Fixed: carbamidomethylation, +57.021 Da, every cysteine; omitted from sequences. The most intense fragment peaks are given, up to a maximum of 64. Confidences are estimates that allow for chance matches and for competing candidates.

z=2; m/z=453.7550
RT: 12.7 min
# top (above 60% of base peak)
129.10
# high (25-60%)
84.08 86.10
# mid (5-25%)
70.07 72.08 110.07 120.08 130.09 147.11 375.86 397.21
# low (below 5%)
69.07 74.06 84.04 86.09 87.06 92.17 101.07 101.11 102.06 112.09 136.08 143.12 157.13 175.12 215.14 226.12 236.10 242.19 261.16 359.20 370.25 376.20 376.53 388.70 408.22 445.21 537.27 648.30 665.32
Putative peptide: IKQEFNK (0.99)
Modified residues: none
Calculated monoisotopic mass: 905.4971 Da
Mass error: -1.8 ppm
Share of listed intensity explained: 79%
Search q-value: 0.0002
Taxon: Aliivibrio salmonicida
Observed mass: 905.495 Da
Stretches of unproven order: none
Annotated peaks:
ion	m/z
Imm-E-H2O	84.04
Imm-K-NH3	84.08
Imm-L/I	86.10
Imm-N	87.06
Imm-Q	101.07
Imm-K	101.11
Imm-E	102.06
Imm-F	120.08
y(1)-H2O	129.10
y(1)-NH3	130.09
y(1)	147.11
b(2)	242.19
y(2)	261.16
b(3)	370.25
y(6)-NH3^2	388.70
y(6)^2	397.21
y(3)	408.22
y(4)	537.27
y(5)-NH3	648.30
y(5)	665.32

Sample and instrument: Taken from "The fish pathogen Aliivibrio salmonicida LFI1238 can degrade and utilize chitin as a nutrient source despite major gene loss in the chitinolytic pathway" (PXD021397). Origin (species): Aliivibrio salmonicida LFI1238. Cultures in minimal medium with 1% beta-chitin harvested at mid-exponential phase; supernatant, pellet and chitin-bound fractions; BugBuster lysis, TCA precipitation, short SDS-gel cleanup, in-gel trypsin digestion, C18 ZipTip; label-free LC-MS/MS on Q Exactive. Recorded for this sample: strain: LFI1238; medium: minimal medium with 1% beta-chitin as sole carbon source; time: mid-exponential phase. enzyme=trypsin. Instrument used: Q Exactive. Fragmentation used: HCD.